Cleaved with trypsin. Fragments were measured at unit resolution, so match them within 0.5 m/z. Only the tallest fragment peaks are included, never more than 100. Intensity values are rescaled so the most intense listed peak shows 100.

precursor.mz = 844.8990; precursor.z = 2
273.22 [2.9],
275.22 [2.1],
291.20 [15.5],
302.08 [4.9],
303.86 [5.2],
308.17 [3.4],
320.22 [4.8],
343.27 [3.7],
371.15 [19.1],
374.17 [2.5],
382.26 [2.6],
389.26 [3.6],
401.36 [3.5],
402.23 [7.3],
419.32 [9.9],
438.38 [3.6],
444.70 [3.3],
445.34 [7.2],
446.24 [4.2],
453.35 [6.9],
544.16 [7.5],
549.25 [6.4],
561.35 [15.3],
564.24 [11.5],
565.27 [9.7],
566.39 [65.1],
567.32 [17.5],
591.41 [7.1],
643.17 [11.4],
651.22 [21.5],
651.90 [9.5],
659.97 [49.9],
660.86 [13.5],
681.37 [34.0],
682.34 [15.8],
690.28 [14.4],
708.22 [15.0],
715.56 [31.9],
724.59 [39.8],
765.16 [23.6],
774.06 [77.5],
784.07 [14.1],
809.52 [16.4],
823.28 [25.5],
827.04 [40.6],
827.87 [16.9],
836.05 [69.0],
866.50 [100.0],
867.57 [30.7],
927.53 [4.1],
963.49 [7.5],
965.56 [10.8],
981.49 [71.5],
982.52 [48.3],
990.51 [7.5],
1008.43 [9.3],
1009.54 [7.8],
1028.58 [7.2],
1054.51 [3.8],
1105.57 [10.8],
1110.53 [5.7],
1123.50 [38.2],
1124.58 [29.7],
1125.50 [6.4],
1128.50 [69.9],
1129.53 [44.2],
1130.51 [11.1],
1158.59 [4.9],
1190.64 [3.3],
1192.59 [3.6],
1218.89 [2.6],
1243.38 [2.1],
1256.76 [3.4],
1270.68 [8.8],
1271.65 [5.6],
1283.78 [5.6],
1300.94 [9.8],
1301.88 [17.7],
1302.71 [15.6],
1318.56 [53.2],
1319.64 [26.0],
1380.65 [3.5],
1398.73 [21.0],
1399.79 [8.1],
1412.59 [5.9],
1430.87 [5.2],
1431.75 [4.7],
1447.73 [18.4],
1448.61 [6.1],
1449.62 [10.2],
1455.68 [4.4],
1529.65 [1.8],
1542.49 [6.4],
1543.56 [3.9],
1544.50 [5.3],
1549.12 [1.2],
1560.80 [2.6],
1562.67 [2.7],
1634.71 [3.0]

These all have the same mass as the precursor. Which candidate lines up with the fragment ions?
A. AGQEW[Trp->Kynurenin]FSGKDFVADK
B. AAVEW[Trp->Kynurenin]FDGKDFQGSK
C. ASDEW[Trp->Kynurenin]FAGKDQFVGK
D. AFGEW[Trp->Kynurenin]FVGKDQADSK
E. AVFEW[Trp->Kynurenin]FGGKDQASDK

B - AAVEW[Trp->Kynurenin]FDGKDFQGSK. How many b and y ions match? 6 for A, 24 for B, 4 for C, 4 for D and 4 for E.

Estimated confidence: 0.90
Peak labels: 273.22 -> y3-18 | 291.20 -> y3 | 343.27 -> a4 | 371.15 -> b4 | 401.36 -> y4-18 | 402.23 -> y4-17 | 419.32 -> y4 | 549.25 -> y5-17 | 561.35 -> b5 | 566.39 -> y5 | 567.32 -> y5 M+1 | 659.97 -> y11^2 | 681.37 -> y6 | 682.34 -> y6 M+1 | 690.28 -> b6-18 | 708.22 -> b6 | 724.59 -> y12^2 | 774.06 -> y13^2 | 809.52 -> y7 | 823.28 -> b7 | 836.05 -> parent-18^2 | 866.50 -> y8 | 867.57 -> y8 M+1 | 963.49 -> y9-18 | 981.49 -> y9 | 982.52 -> y9 M+1 | 990.51 -> b9-18 | 1008.43 -> b9 | 1105.57 -> b10-18 | 1110.53 -> y10-18 | 1123.50 -> b10 | 1124.58 -> b10 M+1 | 1128.50 -> y10 | 1129.53 -> y10 M+1 | 1270.68 -> b11 | 1271.65 -> b11 M+1 | 1318.56 -> y11 | 1319.64 -> y11 M+1 | 1380.65 -> b12-18 | 1398.73 -> b12 | 1399.79 -> b12 M+1 | 1447.73 -> y12 | 1448.61 -> y12 M+1 | 1455.68 -> b13 | 1529.65 -> y13-17